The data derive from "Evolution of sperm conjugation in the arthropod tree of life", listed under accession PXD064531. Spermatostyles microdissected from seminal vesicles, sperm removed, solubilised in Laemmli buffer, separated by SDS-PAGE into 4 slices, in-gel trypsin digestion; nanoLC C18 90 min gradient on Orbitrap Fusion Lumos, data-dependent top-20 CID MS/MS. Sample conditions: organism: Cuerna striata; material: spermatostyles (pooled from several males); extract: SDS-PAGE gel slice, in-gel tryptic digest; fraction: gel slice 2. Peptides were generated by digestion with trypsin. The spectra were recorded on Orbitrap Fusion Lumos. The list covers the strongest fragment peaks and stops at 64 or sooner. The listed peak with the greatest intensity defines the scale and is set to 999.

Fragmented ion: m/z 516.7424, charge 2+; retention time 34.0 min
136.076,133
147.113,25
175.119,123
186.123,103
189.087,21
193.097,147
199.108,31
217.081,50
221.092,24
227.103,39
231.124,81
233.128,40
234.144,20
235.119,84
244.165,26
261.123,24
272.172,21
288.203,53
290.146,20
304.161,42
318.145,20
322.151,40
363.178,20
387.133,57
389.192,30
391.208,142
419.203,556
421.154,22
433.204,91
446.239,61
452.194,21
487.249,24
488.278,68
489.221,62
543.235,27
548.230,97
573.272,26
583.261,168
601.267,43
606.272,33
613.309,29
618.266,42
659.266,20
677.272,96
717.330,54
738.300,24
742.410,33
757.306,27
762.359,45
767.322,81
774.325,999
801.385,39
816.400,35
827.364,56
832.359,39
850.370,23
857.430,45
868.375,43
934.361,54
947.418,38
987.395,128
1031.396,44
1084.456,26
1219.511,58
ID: SEVVEPGC[+57.0215]R, very likely, 90%
Calculated monoisotopic mass: 1031.4706 Da
Precursor mass error: -0.3 ppm
Explained intensity: 8%
Bonds covered: 5 of 8
From protein: Uncharacterized protein (g.30992, A0A1B6GH00)
Interpreted peaks: 175.12 y1 | 489.22 y4 | 717.33 y6 | 217.08 b2 | 618.27 y5 | 816.40 y7 | 189.09 a2
Apparently also in the isolation window: HPSPPPC[+57.0215]PEDEER/3 at m/z 516.22, with 235.12 b2 | 304.16 y2 | 322.15 b3 | 419.20 b4 | 433.20 y3 | 548.23 y4 | 613.31 b6 | 677.27 y5 | 774.33 y6 | 934.36 y7